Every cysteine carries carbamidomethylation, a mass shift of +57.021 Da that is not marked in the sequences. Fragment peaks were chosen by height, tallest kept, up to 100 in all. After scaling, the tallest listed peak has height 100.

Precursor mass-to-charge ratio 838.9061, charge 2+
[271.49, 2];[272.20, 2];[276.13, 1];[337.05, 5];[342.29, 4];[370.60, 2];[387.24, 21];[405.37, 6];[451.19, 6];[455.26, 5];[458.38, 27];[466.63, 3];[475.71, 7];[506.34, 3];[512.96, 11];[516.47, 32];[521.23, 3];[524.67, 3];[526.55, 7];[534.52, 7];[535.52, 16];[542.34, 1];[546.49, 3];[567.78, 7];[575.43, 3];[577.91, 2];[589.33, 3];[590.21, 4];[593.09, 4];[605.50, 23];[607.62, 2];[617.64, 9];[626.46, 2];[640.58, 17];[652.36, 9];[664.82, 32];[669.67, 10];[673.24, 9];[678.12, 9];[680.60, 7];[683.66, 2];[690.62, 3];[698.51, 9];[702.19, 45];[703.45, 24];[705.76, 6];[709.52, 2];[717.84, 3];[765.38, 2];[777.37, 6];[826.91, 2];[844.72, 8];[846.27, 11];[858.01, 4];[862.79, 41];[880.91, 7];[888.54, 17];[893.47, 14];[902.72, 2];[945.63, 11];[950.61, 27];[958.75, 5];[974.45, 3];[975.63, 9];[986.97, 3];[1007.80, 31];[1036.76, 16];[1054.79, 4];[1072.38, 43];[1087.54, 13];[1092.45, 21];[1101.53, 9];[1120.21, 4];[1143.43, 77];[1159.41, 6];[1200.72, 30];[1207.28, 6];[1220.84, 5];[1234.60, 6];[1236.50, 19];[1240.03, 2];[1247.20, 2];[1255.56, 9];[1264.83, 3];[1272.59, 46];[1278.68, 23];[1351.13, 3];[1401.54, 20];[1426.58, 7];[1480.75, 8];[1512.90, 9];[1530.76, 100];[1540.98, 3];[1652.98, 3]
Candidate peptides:
* (+43.01)-TLAEMLLQEAEEEK [high]
Modifications: carbamylation on the N-terminus | Elemental formula: C70H117N17O28S | Monoisotopic mass: 1675.7975 Da | Error: +0.1 ppm | Cleavages seen: 8 of 13 | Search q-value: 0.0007 | Protein: Olfactomedin-like protein 1 (OLFML1, Q6UWY5) | Organism: Homo sapiens | Order taken from the database: T1-E4, L7-E9
Peaks accounted for: 276.13 = y2; 387.24 = y3-H2O; 405.37 = y3; 458.38 = b4; 589.33 = b5; 605.50 = y5; 702.19 = b6; 975.63 = y8; 1072.38 = b9; 1143.43 = b10; 1255.56 = b11-NH3; 1272.59 = b11; 1401.54 = b12; 1530.76 = b13

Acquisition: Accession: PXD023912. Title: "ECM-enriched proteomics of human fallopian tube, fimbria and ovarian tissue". This sample is of Homo sapiens origin. Sequential compartmental extraction to enrich ECM; urea solubilisation, reduction, alkylation, PNGaseF deglycosylation, LysC and trypsin digestion, C18 desalting; LC-MS/MS on Q Exactive. Experimental condition: material: ovary; clinical group: healthy; extract: ECM-enriched fraction. The proteins had been digested by trypsin. Tandem mass spectra were obtained on Q Exactive. The fragment scans are low resolution (about ±0.5 m/z).